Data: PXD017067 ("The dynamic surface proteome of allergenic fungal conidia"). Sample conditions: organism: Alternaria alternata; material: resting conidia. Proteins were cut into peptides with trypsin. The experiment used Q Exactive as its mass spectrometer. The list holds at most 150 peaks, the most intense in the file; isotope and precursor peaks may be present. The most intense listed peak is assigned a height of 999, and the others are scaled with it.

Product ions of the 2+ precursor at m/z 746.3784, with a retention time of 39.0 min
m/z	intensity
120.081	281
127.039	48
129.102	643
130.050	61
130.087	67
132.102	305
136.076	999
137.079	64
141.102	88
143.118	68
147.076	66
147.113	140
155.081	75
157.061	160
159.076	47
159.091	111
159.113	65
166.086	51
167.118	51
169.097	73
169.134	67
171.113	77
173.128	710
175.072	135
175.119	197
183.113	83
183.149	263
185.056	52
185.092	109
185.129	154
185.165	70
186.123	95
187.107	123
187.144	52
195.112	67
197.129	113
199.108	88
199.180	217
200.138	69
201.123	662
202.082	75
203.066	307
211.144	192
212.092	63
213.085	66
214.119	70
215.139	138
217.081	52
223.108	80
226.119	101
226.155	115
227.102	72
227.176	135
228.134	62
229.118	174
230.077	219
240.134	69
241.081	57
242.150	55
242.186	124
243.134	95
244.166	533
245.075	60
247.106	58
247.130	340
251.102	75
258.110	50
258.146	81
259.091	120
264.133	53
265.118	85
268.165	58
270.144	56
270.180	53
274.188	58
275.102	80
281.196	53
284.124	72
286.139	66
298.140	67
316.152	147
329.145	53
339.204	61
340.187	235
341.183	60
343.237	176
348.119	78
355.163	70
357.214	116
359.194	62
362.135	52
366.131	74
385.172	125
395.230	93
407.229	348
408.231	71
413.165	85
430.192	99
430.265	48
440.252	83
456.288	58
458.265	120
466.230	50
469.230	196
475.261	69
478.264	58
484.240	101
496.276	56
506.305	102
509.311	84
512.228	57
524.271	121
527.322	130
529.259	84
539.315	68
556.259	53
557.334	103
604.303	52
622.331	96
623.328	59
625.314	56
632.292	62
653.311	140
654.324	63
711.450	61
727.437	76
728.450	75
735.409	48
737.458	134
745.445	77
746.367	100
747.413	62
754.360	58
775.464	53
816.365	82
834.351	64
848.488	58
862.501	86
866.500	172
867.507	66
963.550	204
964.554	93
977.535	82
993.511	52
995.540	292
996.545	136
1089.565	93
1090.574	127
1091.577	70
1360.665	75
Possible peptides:
1. KLTPSPLEEYSDI | high
Modified residues: none
Molecular formula: C67H106N14O24
Calculated monoisotopic mass: 1490.7504 Da
Precursor error: -5.5 ppm
Explained intensity: 26%
From protein: Small ribosomal subunit protein uS5 (AA0117_g2413, A0A177E3F8)
Position in protein: 241-253
Order taken from the database: K1-L2, P4-S5, P6-L7, Y10-S11
Fragment assignments: 132.102 y1, 136.076 Y immonium, 137.079 Y immonium isotope, 229.118 y2-H2O, 242.186 b2, 247.130 y2, 286.139 internal TPS, 316.152 y3-H2O, 340.187 internal PLE, 343.237 b3, 348.119 internal YSD-H2O, 366.131 internal YSD, 395.230 internal PSPL, 469.230 internal PLEE, 509.311 b5-H2O, 524.271 internal PSPLE, 527.322 b5, 632.292 internal PLEEY, 653.311 internal PSPLEE, 737.458 b7, 848.488 b8-H2O, 866.500 b8, 867.507 b8 isotope, 977.535 b9-H2O, 995.540 b9, 996.545 b9 isotope, 1360.665 b12